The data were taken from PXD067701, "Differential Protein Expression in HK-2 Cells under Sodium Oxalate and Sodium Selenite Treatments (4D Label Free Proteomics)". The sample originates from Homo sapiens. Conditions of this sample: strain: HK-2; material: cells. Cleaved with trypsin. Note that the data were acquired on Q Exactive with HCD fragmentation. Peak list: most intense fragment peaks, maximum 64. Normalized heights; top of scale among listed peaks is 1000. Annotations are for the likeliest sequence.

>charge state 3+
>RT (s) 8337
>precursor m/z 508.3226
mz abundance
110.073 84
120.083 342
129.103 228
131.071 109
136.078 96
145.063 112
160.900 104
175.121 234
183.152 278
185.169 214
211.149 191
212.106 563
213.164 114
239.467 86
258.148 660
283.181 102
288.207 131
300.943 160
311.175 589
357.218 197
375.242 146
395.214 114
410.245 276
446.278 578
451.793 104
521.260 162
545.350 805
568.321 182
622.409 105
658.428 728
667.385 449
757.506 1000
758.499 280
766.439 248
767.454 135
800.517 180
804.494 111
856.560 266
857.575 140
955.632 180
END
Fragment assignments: y1 +R (175.121), y3 +TV (375.242), y4 +A (446.278), y5 +V (545.350), y6 +L (658.428), y7 +V (757.506), y8 +V (856.560), y9 +V (955.632), b2 +SG (145.063), b3 +L (258.148), b4 +V (357.218), b6 +PN (568.321), b7 +V (667.385), b8 +V (766.439), int(LV-28) (185.169), int(PN) (212.106), int(LV) (213.164), int(VPN) (311.175), int(VPNV) (410.245)
Assignment: SGLVPNVVVLVATVR
Match probability: 0.99
Matched intensity: 70%
Bonds covered: 11 of 14
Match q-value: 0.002
From protein: Monofunctional C1-tetrahydrofolate synthase, mitochondrial (MTHFD1L, Q6UB35)
Organism: Homo sapiens
Measured neutral mass: 1521.946 Da
Peptide ends: one end was not made by the enzyme
Order taken from the database: S1-G2, P5-N6, T13-V14